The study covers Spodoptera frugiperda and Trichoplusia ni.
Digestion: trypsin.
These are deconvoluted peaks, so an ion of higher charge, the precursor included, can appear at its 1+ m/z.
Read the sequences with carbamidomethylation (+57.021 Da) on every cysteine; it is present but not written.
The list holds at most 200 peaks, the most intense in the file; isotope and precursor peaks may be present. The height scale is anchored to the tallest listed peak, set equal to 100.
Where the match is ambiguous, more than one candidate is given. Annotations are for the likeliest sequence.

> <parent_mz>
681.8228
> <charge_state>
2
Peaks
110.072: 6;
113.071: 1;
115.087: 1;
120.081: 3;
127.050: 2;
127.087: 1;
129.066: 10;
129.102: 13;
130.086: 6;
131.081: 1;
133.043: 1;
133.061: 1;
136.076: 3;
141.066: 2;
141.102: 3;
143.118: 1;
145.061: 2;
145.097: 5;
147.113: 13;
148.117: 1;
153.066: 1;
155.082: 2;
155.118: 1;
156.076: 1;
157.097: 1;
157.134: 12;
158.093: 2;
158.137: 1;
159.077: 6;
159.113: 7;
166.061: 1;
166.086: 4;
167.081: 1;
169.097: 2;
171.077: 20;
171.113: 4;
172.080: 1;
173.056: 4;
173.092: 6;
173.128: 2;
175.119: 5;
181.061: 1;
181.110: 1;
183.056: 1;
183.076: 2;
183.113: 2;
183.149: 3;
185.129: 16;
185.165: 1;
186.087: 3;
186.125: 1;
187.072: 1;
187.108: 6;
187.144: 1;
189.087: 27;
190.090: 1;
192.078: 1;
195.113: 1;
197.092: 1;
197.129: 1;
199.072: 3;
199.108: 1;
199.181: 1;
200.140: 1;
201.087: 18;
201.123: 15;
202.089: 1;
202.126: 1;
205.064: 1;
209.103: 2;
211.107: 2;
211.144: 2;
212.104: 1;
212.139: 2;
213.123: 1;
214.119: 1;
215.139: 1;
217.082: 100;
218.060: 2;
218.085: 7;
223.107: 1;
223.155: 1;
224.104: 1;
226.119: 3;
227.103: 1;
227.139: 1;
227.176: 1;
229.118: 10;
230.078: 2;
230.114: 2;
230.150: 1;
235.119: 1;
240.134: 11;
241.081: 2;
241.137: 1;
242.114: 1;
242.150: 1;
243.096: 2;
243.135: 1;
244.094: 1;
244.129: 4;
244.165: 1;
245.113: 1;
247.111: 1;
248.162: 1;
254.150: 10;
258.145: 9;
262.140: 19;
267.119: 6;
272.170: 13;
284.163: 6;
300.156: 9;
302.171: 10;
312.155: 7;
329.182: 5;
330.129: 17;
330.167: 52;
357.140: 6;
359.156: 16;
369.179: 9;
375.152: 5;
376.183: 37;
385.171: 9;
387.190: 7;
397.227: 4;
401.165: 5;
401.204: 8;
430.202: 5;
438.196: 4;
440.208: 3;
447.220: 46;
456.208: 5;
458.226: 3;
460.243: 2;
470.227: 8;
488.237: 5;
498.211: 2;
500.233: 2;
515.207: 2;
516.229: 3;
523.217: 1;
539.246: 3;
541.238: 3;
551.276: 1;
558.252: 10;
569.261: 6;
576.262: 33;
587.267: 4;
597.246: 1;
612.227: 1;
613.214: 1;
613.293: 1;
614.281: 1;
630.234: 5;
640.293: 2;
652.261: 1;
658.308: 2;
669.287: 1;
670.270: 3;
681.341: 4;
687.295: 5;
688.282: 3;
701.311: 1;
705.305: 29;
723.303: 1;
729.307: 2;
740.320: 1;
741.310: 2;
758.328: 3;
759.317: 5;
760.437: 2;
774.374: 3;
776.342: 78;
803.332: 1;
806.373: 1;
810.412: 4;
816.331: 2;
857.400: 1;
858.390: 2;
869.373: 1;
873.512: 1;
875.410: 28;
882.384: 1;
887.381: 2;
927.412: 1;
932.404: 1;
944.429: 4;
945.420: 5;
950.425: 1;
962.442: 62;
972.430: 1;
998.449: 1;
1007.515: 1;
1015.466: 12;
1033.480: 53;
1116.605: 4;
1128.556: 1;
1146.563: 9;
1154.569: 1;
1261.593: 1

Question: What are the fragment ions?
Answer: 147.113 is y1 | 262.140 is y2 | 376.183 is y3 | 447.220 is y4 | 576.262 is y5 | 705.305 is y6 | 776.342 is y7 | 875.410 is y8 | 962.442 is y9 | 1033.480 is y10 | 1146.563 is y11 | 1261.593 is y12 | 217.082 is b2 | 330.167 is b3 | 401.204 is b4 | 488.237 is b5 | 129.102 is y1-H2O | 130.086 is y1-NH3 | 244.129 is y2-H2O | 245.113 is y2-NH3 | 359.156 is y3-NH3 | 558.252 is y5-H2O | 687.295 is y6-H2O | 688.282 is y6-NH3 | 758.328 is y7-H2O | 759.317 is y7-NH3 | 857.400 is y8-H2O | 858.390 is y8-NH3 | 944.429 is y9-H2O | 945.420 is y9-NH3 | 1015.466 is y10-H2O | 1128.556 is y11-H2O | 199.072 is b2-H2O | 312.155 is b3-H2O | 470.227 is b5-H2O | 189.087 is a2 | 302.171 is a3 | 460.243 is a5 | 131.081 is internal AS-CO | 141.066 is internal AS-H2O | 143.118 is internal VA-CO | 157.134 is internal IA-CO | 158.093 is internal AN-CO | 159.077 is internal AS | 159.113 is internal SV-CO | 169.097 is internal SV-H2O | 171.113 is internal VA | 173.092 is internal AE-CO | 183.076 is internal AE-H2O | 185.129 is internal IA | 186.087 is internal AN | 187.108 is internal SV | 201.087 is internal AE | 201.123 is internal DI-CO | 229.118 is internal DI | 230.078 is internal ND | 240.134 is internal ASV-H2O | 258.145 is internal ASV | 300.156 is internal DIA | 329.182 is internal ASVA | 330.129 is internal AEE | 387.190 is internal DIAS | 401.165 is internal AEEA | 148.117 is y1 13C | 158.137 is internal IA-CO 13C | 190.090 is a2 13C | 202.089 is internal AE 13C | 202.126 is internal DI-CO 13C | 218.085 is b2 13C | 241.137 is internal ASV-H2O 13C

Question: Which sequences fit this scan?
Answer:
- TDIASVAEEANDK - confident

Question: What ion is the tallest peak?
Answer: That's b2 at m/z 217.082, in other words the first 2 residues (TD), charge 1+.